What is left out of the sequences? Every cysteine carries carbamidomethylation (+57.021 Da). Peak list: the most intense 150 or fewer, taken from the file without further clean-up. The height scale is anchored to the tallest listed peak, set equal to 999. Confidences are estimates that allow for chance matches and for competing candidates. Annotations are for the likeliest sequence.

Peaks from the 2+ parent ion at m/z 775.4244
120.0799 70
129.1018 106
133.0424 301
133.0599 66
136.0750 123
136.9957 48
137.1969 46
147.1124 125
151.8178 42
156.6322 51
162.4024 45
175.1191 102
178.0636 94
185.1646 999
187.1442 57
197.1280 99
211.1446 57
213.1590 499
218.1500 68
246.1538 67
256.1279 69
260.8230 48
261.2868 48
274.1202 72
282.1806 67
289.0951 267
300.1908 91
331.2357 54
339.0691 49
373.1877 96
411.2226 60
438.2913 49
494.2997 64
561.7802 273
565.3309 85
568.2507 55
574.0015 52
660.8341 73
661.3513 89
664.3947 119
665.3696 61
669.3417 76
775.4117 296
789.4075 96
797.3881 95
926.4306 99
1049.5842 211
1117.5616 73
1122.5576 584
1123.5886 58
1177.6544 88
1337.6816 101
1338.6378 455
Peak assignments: 129.1018 -> y1-H2O, 133.0424 -> Imm-C(cam), 136.0750 -> Imm-Y, 147.1124 -> y1, 185.1646 -> a2, 213.1590 -> b2, 218.1500 -> y2, 274.1202 -> internal LC, 289.0951 -> internal CQ, 331.2357 -> y3, 373.1877 -> b3, 494.2997 -> y4, 565.3309 -> y5, 660.8341 -> y12-NH3^2, 664.3947 -> y6, 669.3417 -> y12^2, 1049.5842 -> y10, 1177.6544 -> y11, 1337.6816 -> y12
Best hit: VLCQSNAIVAYLAK [near certain, 99%]
Error: +0.5 ppm; Explained intensity: 49%; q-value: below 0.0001; From protein: Uncharacterized protein (TRIADDRAFT_63110, B3RW74); Measured neutral mass: 1548.834 Da; Order not fixed by the main ion series: V1-L2, S5-I8
Probable second peptide in the scan: IVSEPVEFAQEFR [z=2] - 175.1191 -> y1, 300.1908 -> b3, 797.3881 -> y6, 926.4306 -> y7, 1122.5576 -> y9

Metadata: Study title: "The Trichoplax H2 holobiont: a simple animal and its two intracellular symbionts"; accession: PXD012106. The sample under study is from Trichoplax sp. H2. Metaproteomics of whole Trichoplax H2 animals hosting two intracellular bacterial symbionts. Pooled samples of 10 or 30 individuals were analysed to characterise symbiont physiology. No experimental contrast between conditions is designed. Peptides were produced with trypsin as the protease. The fragmentation method was HCD, and the measurements were made on Q Exactive.